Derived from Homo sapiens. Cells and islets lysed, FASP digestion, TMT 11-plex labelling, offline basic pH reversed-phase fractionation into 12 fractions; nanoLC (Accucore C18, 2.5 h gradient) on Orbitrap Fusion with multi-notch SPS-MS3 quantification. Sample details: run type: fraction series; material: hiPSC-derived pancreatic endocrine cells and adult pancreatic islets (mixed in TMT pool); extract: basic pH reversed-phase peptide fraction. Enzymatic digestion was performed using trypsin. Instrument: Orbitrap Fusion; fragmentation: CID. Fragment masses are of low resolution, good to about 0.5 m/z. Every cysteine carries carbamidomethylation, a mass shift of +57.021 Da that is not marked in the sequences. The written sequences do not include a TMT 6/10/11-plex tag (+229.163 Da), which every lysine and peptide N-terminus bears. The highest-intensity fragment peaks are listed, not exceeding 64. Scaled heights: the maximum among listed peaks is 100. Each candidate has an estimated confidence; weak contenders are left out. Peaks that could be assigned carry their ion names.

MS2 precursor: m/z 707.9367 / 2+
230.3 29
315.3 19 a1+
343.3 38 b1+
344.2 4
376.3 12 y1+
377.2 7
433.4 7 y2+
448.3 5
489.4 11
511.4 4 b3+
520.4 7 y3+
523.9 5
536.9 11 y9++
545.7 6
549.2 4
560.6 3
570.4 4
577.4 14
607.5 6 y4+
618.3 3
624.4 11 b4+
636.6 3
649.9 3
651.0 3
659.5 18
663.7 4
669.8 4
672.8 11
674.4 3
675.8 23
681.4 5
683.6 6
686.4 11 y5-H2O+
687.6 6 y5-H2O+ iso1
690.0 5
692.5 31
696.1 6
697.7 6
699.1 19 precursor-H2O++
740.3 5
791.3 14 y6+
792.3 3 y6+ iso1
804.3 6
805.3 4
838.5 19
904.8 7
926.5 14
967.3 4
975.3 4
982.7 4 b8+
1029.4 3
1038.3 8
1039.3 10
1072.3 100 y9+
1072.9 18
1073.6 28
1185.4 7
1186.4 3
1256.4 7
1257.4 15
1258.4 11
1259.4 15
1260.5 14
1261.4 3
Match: IPALSPSSGK
Match probability: 99%
Modified residues: only the fixed ones; Molecular formula: C58[13C]8H113N13[15N]2O18; Calculated monoisotopic mass: 1413.8597 Da; Share of listed intensity explained: 39%; Bonds covered: 7 of 9; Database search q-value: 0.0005; Organism: Homo sapiens; Stretches of unproven order: P2-A3, S5-P6